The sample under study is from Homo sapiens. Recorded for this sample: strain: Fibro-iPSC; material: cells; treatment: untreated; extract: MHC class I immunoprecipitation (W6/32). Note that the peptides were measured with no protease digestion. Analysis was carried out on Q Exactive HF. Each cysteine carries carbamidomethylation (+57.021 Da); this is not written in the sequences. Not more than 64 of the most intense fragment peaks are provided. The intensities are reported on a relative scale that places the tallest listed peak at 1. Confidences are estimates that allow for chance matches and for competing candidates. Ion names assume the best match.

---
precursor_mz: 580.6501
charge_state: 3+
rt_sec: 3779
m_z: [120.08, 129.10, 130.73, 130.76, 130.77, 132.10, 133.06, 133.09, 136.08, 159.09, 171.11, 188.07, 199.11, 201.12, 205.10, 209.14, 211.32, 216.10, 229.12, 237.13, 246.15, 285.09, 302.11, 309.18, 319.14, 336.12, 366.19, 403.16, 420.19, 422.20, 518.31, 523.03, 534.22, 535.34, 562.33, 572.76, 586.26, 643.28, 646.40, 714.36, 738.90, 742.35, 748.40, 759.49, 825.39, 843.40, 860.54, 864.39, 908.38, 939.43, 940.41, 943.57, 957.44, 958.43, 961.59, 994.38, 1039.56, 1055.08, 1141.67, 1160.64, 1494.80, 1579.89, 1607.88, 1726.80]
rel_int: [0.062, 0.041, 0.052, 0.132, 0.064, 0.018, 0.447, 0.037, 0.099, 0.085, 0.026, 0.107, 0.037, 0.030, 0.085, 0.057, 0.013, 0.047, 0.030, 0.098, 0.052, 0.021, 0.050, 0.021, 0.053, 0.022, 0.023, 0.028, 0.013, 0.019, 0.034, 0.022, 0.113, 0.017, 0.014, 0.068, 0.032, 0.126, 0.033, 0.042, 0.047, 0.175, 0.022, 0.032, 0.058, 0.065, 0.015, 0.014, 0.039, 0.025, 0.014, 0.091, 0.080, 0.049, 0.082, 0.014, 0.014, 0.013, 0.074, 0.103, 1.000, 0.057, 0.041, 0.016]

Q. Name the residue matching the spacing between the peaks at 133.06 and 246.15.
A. The gap comes to 113.09. The residue that fits is leucine or isoleucine (L/I), residue mass 113.08.

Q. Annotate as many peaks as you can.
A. 133.06 (y1 +N) | 246.15 (y2 +L) | 518.31 (b4) | 646.40 (b5 +K) | 759.49 (b6 +L) | 860.54 (b7 +T) | 961.59 (b8 +T) | 1494.80 (b13) | 1607.88 (b14 +L) | 229.12 (y2-NH3) | 943.57 (b8-H2O) | 1141.67 (b10-H2O) | 738.90 (b13-H2O++) | 1579.89 (a14) | 171.11 (internal TP-CO) | 199.11 (internal TP) | 336.12 (internal YGD) | 534.22 (internal PTYGD) | 120.08 (imm F) | 136.08 (imm Y)

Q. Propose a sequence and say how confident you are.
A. FRTLKLTTPTYGDLN (confidence 99%)

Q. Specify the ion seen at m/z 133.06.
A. The signal at m/z 133.06 is annotated y1: the last residue (N), charge 1+.